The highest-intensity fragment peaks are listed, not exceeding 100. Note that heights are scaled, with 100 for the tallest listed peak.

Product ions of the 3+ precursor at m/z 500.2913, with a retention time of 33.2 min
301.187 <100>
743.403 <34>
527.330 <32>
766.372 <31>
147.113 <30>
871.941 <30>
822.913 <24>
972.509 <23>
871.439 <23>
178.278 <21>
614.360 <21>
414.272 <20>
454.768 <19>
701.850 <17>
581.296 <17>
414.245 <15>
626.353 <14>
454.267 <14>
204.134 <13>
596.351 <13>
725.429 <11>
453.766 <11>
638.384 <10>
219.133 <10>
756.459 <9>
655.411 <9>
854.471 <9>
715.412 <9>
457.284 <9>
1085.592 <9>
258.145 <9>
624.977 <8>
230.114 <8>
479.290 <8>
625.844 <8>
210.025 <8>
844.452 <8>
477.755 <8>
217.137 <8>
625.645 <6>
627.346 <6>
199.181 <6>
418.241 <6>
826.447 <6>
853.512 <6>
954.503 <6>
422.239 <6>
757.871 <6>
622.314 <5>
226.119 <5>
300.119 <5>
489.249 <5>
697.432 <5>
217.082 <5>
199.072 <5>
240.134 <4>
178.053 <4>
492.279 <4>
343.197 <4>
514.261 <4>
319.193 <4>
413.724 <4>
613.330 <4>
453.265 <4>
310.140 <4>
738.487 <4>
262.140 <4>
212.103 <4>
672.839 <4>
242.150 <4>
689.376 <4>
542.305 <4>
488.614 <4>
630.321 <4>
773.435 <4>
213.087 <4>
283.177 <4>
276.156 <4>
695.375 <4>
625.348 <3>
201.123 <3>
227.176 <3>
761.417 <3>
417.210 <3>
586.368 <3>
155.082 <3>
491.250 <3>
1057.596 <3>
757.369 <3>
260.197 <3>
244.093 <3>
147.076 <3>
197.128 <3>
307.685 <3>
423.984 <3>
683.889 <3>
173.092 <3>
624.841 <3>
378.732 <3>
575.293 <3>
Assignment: RSLGLSETQIIPGK (prob. 0.99)
Mass error: +0.4 ppm
Matched intensity: 49%
Cleavages seen: 10 of 13
Protein match: Intermembrane lipid transfer protein VPS13B (VPS13B, Q7Z7G8)
Location: 2864-2877
Observed mass: 1497.852 Da
Order not shown by the fragments: R1-G4
Peak identities:
y1: 147.11
y2: 204.13
y3: 301.19
y4: 414.27
y6: 655.41
y7: 756.46
y7^2+: 378.73
b4: 414.25
b5: 527.33
b6: 614.36
b6^2+: 307.69
b7: 743.40
b8: 844.45
b9: 972.51
b10: 1085.59
y3-H2O: 283.18
y6-NH3: 638.38
b6-H2O: 596.35
b8-H2O: 826.45
b8-H2O^2+: 413.72
b9-H2O: 954.50
b9-H2O^2+: 477.76
a6: 586.37
a7: 715.41
a10: 1057.60
int(PG): 155.08
int(SE-H2O): 199.07
int(II-CO): 199.18
int(SL): 201.12
int(TQ-H2O): 212.10
int(SE): 217.08
int(II): 227.18
int(TQ): 230.11
int(SLG-H2O): 240.13
int(QI): 242.15
int(SLG): 258.15
int(TQI): 343.20

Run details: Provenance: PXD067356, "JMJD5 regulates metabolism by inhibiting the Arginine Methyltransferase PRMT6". Organisms in this study: Homo sapiens and Mus musculus. Conditions of this sample: genotype: JMJD5 catalytically dead mutant. Digestion was done with trypsin. Fragmentation by HCD; spectra measured on Orbitrap Fusion Lumos.